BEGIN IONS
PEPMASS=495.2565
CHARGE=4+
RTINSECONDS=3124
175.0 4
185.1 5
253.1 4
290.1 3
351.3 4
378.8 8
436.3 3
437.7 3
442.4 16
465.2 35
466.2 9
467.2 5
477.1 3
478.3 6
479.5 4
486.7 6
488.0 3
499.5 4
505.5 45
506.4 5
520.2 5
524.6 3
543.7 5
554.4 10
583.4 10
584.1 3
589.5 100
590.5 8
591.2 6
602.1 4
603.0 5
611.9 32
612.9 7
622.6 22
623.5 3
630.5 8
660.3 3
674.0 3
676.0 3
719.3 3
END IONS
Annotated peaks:
y1+ +R: 175.0
y2+ +D: 290.1
y4+ +TE: 520.2
y5+ +A: 591.2
y6+ +Q: 719.3
y9++ +IFK: 554.4
y10++ +D: 611.9
y11++ +K: 676.0
y12+++ +Y: 505.5
y14+++ +HD: 589.5
y15+++ +V: 622.6
b4+: 465.2
b10++: 630.5
y14-H2O+++: 583.4
a2+: 185.1
b4+ 13C: 466.2
Possible sequences:
1. IVHDYKDIFKQATEDR - 99%
PTMs: none; Mass error: +0.7 ppm; Explained intensity: 71%; Bond coverage: 11 of 15; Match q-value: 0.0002; Source protein: Histone acetyltransferase p300 (EP300, Q09472); Location: 1479-1494; Residues the ladder does not order: H3-D4, I8-K10, T13-E14

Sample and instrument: Protease for the digest: trypsin. Measured on LTQ Orbitrap Elite (CID). Fragment tolerance: 0.5 m/z.